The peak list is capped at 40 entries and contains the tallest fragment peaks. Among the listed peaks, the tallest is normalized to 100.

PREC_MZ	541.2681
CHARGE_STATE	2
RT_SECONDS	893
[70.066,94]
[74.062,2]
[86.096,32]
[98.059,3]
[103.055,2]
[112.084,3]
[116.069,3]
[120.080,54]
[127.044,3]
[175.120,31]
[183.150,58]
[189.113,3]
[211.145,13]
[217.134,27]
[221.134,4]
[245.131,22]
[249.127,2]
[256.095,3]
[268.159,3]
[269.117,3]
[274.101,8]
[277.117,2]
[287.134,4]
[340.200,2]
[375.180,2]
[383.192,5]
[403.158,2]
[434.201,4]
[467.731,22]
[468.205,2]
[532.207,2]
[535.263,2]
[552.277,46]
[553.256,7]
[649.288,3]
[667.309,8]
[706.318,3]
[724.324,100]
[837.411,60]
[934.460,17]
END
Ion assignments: y(1) +R 175.120; y(4) +TFE 552.277; y(5) +D 667.309; y(6) +G 724.324; y(7) +I 837.411; y(8) +P 934.460; y(8)²⁺ 467.731; b(2) +FP 245.131; y(2)-NH3 287.134; y(3)-NH3 434.201; y(4)-NH3 535.263; y(5)-H2O 649.288; y(6)-H2O 706.318; b(3)-H2O 340.200; a(2) 217.134; int PI-CO 183.150; int PI 211.145; int TF 249.127; int GDT-H2O 256.095; int GDT 274.101; int FE 277.117; int PIGD 383.192; Imm-P 70.066; Imm-T 74.062; Imm-L/I 86.096; Imm-R-NH3 112.084; Imm-F 120.080
Match: FPIGDTFER
Confidence: 0.99
Mods: none; Formula: C50H72N12O15; Precursor mass error: -2.2 ppm; Bond coverage: 6 of 8; Organism: Apis mellifera; Neutral mass: 1080.522 Da; Termini: one end was not made by the enzyme; Residues the ladder does not order: T6-E8

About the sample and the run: Sample species: Apis mellifera. Experimental condition: material: sperm; time: adult male, 2-3 weeks after emergence; method: MudPIT, strong cation exchange then C18, Agilent QTOF. Peptides were generated by digestion with trypsin.